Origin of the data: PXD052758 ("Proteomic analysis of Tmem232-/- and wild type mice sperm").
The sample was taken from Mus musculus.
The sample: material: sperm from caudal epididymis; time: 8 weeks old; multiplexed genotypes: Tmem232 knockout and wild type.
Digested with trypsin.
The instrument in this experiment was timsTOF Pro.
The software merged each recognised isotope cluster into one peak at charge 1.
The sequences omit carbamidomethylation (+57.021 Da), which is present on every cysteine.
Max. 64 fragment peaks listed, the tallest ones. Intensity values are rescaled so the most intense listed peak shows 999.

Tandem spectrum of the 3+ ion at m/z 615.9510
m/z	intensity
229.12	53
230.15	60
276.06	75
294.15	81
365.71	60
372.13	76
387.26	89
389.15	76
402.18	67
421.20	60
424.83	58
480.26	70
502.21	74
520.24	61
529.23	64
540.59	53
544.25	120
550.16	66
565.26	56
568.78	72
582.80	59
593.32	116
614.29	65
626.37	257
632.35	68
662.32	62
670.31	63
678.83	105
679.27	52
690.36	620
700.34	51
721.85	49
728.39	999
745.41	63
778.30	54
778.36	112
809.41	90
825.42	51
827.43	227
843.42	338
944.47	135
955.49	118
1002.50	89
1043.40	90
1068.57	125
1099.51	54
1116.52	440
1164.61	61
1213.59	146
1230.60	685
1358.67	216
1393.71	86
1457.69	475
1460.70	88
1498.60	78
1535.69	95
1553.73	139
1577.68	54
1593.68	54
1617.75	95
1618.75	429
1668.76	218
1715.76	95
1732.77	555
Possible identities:
* LDCTQCLQHPWLM(ox)K [99%]
Modified residues: oxidation on M13; Calculated monoisotopic mass: 1844.8372 Da; Precursor error: -3.3 ppm; Matched intensity: 40%; Order not shown by the fragments: Q5-C6, W11-L12, M13-K14
Assignments:
229.12	53	b2
230.15	60	y2-CH4SO
276.06	75	n/a
294.15	81	y2
365.71	60	n/a
372.13	76	n/a
387.26	89	n/a
389.15	76	b3
402.18	67	internal QCL
421.20	60	n/a
424.83	58	n/a
480.26	70	n/a
502.21	74	n/a
520.24	61	n/a
529.23	64	n/a
540.59	53	n/a
544.25	120	n/a
550.16	66	n/a
565.26	56	n/a
568.78	72	n/a
582.80	59	n/a
593.32	116	y4
614.29	65	n/a
626.37	257	y5-CH4SO
632.35	68	n/a
662.32	62	n/a
670.31	63	y10-NH3²⁺
678.83	105	y10²⁺
679.27	52	n/a
690.36	620	y5
700.34	51	n/a
721.85	49	n/a
728.39	999	n/a
745.41	63	n/a
778.30	54	b6
778.36	112	n/a
809.41	90	n/a
825.42	51	n/a
827.43	227	y6
843.42	338	n/a
944.47	135	n/a
955.49	118	y7
1002.50	89	n/a
1043.40	90	n/a
1068.57	125	y8
1099.51	54	n/a
1116.52	440	n/a
1164.61	61	y9-CH4SO
1213.59	146	n/a
1230.60	685	n/a
1358.67	216	n/a
1393.71	86	y11-CH4SO
1457.69	475	y11
1460.70	88	n/a
1498.60	78	n/a
1535.69	95	b12-NH3
1553.73	139	y12-CH4SO
1577.68	54	n/a
1593.68	54	n/a
1617.75	95	y12
1618.75	429	n/a
1668.76	218	y13-CH4SO
1715.76	95	y13-NH3
1732.77	555	y13